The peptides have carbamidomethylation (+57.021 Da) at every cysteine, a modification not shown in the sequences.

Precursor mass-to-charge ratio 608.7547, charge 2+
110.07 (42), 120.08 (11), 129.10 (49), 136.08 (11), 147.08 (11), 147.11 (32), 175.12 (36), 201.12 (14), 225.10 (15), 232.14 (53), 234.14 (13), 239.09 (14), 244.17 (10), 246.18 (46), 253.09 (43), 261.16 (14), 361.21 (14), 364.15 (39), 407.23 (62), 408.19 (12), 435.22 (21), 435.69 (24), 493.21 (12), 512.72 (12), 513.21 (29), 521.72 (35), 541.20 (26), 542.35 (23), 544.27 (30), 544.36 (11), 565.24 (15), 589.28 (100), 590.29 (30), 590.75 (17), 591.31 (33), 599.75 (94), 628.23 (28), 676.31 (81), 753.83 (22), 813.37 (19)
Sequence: SSGDGHSPMEGR
Est. probability: 0.99
Mods: none
Elemental formula: C46H73N17O20S
Precursor error: +0.8 ppm
Order taken from the database: P8-E10
Peak identities:
immonium H: 110.07
a2+: 147.08
y1+: 175.12
int HS: 225.10
y2+: 232.14
y8++: 435.69
y9++: 493.21
y10-H2O++: 512.72
y10-NH3++: 513.21
y10++: 521.72
b6+: 541.20
y11++: 565.24
y5+: 589.28
p-H2O++: 599.75
b7+: 628.23
y6+: 676.31
y7+: 813.37

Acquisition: The sample was prepared from Marchantia polymorpha. Sample conditions: run type: fraction series; material: thallus with rhizoids; pooled conditions: Tak-1, Tak-2, Mpfer-1, Mpmri-1; extract: strong cation exchange fractionation; fraction: SCX fraction 7. Digestion protease: trypsin. Mass spectrometer: Q Exactive Plus. Fragmentation method: HCD.